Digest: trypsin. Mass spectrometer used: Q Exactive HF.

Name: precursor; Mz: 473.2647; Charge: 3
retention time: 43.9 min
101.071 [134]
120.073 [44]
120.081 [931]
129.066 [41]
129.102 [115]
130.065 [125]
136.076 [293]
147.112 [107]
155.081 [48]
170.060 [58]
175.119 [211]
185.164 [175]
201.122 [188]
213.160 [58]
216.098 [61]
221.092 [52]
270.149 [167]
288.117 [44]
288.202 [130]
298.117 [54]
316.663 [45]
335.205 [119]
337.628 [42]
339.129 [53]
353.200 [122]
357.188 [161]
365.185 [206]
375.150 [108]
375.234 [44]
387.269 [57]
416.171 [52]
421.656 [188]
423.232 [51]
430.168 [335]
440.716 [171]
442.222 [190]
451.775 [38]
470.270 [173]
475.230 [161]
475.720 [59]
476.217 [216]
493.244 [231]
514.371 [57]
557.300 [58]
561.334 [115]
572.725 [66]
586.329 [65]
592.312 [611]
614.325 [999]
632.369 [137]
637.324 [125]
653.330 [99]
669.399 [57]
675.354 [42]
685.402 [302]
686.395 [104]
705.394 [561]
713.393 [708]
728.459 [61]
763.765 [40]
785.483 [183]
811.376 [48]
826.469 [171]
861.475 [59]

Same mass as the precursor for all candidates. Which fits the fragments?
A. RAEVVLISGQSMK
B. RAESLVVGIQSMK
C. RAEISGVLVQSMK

Candidate C: RAEISGVLVQSMK.

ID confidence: 0.99
What each peak is: 614.33 [b6] | 713.39 [b7] | 592.31 [y5] | 705.39 [y6] | 685.40 [a7] | 493.24 [y4] | 476.22 [y4-NH3] | 365.19 [y3] | 201.12 [int(IS)] | 185.16 [int(VL-CO)] | 470.27 [b4] | 826.47 [b8] | 270.15 [b5-H2O(2+)] | 357.19 [b3] | 475.23 [y4-H2O] | 101.07 [imm. Q] | 353.20 [y6(2+)] | 129.10 [y1-H2O] | 147.11 [y1] | 586.33 [a6] | 216.10 [int(QS)] | 861.48 [y8] | 557.30 [b5] | 213.16 [int(VL)]